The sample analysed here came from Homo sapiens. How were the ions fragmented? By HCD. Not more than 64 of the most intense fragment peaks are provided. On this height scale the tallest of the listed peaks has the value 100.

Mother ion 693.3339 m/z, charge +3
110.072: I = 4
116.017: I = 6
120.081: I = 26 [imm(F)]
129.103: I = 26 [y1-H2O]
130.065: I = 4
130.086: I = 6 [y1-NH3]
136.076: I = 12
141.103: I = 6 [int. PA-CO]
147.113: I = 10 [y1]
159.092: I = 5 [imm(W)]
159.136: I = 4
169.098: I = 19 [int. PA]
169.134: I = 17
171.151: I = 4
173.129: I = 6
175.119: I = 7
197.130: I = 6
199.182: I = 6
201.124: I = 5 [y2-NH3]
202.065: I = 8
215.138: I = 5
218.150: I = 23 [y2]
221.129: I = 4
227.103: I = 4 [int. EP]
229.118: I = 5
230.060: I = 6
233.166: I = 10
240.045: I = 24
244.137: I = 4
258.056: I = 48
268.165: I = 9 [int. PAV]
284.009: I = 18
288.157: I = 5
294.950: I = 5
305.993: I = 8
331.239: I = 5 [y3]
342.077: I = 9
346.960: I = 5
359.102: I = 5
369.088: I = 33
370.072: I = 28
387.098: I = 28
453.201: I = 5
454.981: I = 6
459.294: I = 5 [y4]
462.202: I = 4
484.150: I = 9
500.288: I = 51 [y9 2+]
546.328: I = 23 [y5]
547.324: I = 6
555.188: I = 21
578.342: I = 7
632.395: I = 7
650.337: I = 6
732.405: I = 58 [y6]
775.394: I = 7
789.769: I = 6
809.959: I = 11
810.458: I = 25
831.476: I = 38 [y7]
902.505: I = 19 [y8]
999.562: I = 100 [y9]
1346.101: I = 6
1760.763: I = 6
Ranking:
- [Carbamyl]-EFAERC[Carbamidomethyl]NEPAVWSQLAK [very strong, 99%]
Mods: carbamylation on the N-terminus and carbamidomethylation on C6; Calculated monoisotopic mass: 2076.9687 Da; Matched intensity: 48%; Bond coverage: 9 of 16; From protein: Clathrin heavy chain 1 (CLTC, Q00610); Protein positions: 1097-1113; Neutral mass: 2076.980 Da; Order taken from the database: E1-E8